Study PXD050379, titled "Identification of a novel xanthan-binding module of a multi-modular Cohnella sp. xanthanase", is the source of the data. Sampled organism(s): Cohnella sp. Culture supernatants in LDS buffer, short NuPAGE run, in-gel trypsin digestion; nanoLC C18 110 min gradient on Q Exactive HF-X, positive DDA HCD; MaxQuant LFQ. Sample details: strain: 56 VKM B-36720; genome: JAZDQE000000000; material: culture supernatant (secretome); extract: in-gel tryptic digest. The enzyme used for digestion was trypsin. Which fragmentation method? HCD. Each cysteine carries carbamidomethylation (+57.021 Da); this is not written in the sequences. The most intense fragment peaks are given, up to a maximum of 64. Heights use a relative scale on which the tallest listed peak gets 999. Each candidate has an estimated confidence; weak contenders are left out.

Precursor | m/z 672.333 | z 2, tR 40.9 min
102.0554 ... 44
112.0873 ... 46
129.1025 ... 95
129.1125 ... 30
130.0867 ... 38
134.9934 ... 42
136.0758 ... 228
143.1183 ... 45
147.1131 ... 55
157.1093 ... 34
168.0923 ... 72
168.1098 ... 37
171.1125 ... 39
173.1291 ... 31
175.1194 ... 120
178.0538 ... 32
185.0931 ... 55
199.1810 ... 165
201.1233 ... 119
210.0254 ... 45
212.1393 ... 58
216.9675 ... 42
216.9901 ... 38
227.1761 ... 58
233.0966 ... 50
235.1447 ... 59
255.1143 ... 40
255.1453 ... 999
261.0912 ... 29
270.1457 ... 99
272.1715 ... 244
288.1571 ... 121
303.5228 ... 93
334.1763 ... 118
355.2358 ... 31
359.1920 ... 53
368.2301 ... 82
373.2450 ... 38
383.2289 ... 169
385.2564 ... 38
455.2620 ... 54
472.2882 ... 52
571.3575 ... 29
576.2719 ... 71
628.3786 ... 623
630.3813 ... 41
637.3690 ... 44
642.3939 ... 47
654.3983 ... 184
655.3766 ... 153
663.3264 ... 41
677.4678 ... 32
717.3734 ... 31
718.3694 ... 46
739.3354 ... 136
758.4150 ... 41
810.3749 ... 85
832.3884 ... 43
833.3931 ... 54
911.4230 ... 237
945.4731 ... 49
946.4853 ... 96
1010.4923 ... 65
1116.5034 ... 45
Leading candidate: GIYVTAYSAGGER
Match confidence: confident
Competing matches: none
Elemental formula: C59H90N16O20 | Calculated mass: 1342.6517 Da | Share of listed intensity explained: 22% | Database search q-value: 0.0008 | Measured neutral mass: 1342.651 Da | Order not fixed by the main ion series: G1-I2, S8-E12
What each peak is:
102.0554 → immonium E
112.0873 → immonium R-NH3
129.1125 → immonium R
136.0758 → immonium Y
143.1183 → a2
157.1093 → y1-H2O
171.1125 → b2
175.1194 → y1
334.1763 → b3
576.2719 → y6
663.3264 → parent-H2O^2+
739.3354 → y7
810.3749 → y8
911.4230 → y9
1010.4923 → y10